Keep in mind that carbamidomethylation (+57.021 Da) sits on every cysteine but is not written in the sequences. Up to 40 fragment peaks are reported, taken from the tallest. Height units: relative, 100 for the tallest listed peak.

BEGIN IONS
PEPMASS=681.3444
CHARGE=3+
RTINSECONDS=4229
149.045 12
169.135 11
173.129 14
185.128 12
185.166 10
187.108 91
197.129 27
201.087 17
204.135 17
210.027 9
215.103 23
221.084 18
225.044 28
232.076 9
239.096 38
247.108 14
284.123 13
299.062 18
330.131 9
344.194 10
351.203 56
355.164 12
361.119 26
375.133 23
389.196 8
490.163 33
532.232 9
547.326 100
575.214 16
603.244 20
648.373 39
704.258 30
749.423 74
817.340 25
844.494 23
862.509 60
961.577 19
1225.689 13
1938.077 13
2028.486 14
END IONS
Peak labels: 547.326 [y5]; 187.108 [a2]; 749.423 [y7]; 862.509 [y8]; 351.203 [y3]; 648.373 [y6]; 490.163 [CAEE internal]; 704.258 [b6]; 197.129 [PV internal]; 361.119 [CAE internal]; 817.340 [b7]; 215.103 [b2]; 375.133 [b3]; 844.494 [y8-H2O]; 961.577 [y9]; 201.087 [AE internal]; 204.135 [y2]; 575.214 [b5]; 1225.689 [y11]; 169.135 [PV-CO internal]; 330.131 [AEE internal]; 232.076 [CA internal]
Interpretation: DVCAEEIYTVLTTPVFGK (99%)
PTMs: only the fixed ones; Formula: C92H144N20O30S; Monoisotopic mass: 2041.0078 Da; Precursor mass error: +1.7 ppm; Backbone bonds with an ion: 12 of 17; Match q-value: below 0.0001; Observed mass: 2041.011 Da; Residues whose order the peaks leave open: D1-V2, A4-E5, Y8-T9, P14-V15, G17-K18

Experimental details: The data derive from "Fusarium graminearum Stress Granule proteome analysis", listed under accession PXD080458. Source organism: Fusarium graminearum. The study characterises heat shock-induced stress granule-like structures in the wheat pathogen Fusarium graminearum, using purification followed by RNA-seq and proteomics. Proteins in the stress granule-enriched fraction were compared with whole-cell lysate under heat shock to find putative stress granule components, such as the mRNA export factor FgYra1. Experimental condition: extract: stress granule-enriched fraction. Digested with trypsin. Which instrument? Q Exactive.